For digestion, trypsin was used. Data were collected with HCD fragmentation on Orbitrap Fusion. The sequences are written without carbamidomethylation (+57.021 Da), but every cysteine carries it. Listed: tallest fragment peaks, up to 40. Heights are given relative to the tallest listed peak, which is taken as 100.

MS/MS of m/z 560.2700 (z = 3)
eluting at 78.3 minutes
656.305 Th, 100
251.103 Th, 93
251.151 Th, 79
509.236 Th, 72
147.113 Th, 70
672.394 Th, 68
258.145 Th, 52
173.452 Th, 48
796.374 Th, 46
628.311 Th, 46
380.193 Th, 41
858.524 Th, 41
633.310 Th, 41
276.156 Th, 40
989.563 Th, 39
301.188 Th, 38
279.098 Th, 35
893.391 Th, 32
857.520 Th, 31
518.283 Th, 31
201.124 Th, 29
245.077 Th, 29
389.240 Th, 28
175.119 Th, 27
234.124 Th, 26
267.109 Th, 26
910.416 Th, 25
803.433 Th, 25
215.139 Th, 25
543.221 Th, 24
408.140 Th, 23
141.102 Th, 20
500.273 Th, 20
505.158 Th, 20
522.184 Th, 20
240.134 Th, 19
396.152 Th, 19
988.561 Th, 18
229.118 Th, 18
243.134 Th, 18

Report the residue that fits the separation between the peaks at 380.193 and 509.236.
Measured gap 129.043 versus residue mass 129.043: a match to glutamate (E).

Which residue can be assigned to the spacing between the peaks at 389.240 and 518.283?
For a gap of 129.043, the match is glutamate (E), with residue mass 129.043.

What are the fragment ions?
| m/z | ion |
|---|---|
| 147.113 | y1 |
| 215.139 | internal-EI-CO |
| 243.134 | internal-EI |
| 245.077 | internal-DE |
| 251.103 | internal-YD-CO |
| 251.151 | b2 |
| 258.145 | y2-H2O |
| 267.109 | internal-HE |
| 276.156 | y2 |
| 279.098 | internal-YD |
| 380.193 | b3 |
| 389.240 | y3 |
| 396.152 | internal-HEE |
| 408.140 | internal-YDE |
| 500.273 | y4-H2O |
| 509.236 | b4 |
| 518.283 | y4 |
| 522.184 | internal-NYDE |
| 543.221 | internal-HEEF |
| 628.311 | a5 |
| 633.310 | y5 |
| 656.305 | b5 |
| 796.374 | y6 |
| 893.391 | y7-NH3 |
| 910.416 | y7 |

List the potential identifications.
LHEEFLNYDEIEK (high, 99%)

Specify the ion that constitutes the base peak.
At m/z 656.305: b5, corresponding to the first 5 residues (LHEEF), charge 1+.

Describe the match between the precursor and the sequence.
Error in ppm: -0.3 (calculated m/z 560.2701).